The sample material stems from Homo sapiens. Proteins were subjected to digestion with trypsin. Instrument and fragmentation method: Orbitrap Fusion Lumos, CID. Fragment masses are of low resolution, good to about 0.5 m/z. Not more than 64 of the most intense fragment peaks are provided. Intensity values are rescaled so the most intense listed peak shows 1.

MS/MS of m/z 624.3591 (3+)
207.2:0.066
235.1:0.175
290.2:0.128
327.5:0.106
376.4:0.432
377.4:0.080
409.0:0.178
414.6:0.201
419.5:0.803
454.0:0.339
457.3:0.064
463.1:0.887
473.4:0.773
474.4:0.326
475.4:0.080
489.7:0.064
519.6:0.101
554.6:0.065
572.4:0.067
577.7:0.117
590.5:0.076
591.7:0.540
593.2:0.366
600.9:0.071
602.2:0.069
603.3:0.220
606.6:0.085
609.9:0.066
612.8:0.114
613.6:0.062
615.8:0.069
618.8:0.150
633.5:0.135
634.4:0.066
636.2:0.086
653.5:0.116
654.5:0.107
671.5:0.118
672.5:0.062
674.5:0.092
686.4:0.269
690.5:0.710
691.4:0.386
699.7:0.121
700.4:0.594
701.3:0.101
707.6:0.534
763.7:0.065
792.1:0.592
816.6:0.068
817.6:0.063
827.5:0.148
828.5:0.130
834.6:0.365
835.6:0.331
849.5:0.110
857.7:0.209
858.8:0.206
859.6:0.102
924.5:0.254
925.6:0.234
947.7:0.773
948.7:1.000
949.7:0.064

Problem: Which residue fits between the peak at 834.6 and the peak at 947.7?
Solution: For a gap of 113.1, the match is leucine or isoleucine (L/I), with residue mass 113.1.

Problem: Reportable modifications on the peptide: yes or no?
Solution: Yes, the following: a TMT 6/10/11-plex tag on the N-terminus, carbamidomethylation on C10 and a TMT 6/10/11-plex tag on K12.

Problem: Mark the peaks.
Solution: [(376.4, "y(1)"), (473.4, "y(2)"), (633.5, "y(3)"), (690.5, "y(4)"), (827.5, "y(5)"), (414.6, "y(5)^2"), (924.5, "y(6)"), (463.1, "y(6)^2"), (519.6, "y(7)^2"), (600.9, "y(8)^2"), (457.3, "b(2)"), (671.5, "b(4)"), (834.6, "b(5)"), (947.7, "b(6)"), (591.7, "b(8)^2"), (653.5, "b(4)-H2O"), (816.6, "b(5)-H2O"), (618.8, "parent-H2O^3"), (377.4, "y(1) isotope"), (634.4, "y(3) isotope"), (691.4, "y(4) isotope")]

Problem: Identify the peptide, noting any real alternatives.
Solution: [+229.1629]-VQLTYLPHGC[+57.0215]PK[+229.1629]
Confidence: confident

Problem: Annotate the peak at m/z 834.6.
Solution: You are looking at b(5) at m/z 834.6, which corresponds to the first 5 residues (VQLTY), charge 1+.

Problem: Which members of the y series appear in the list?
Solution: y1, y2, y3, y4, y5, y6, y7 and y8.

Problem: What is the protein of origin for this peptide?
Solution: Inositol hexakisphosphate and diphosphoinositol-pentakisphosphate kinase 2 (PPIP5K2, O43314), residues 479 to 490.